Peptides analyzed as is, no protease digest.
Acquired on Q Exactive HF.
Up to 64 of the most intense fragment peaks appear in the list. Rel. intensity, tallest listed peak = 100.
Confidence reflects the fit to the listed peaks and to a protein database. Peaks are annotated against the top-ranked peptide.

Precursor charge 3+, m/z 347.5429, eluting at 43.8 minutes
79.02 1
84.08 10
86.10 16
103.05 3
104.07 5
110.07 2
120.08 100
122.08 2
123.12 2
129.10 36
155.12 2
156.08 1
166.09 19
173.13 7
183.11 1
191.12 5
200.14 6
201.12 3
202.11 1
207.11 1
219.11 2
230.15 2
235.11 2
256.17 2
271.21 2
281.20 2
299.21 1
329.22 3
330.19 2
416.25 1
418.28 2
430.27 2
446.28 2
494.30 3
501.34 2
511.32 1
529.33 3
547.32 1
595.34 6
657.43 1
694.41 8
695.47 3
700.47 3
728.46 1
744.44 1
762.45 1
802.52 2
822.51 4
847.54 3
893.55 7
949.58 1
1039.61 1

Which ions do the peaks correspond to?
166.09 -> y1 +F, 494.30 -> y4 +KSL, 595.34 -> y5 +T, 694.41 -> y6 +V, 822.51 -> y7 +K, 893.55 -> y8 +A, 219.11 -> b2 +FA, 446.28 -> b4 +KV, 547.32 -> b5 +T, 762.45 -> b7 +KS, 744.44 -> b7-H2O, 191.12 -> a2, 418.28 -> a4, 173.13 -> int. VT-CO, 183.11 -> int. VT-H2O, 200.14 -> int. AK, 201.12 -> int. VT, 230.15 -> int. TK, 299.21 -> int. AKV, 329.22 -> int. KVT, 416.25 -> int. VTKS, 430.27 -> int. TKSL, 84.08 -> imm(K-NH3), 86.10 -> imm(L/I), 120.08 -> imm(F)

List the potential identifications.
FAKVTKSLF (99%)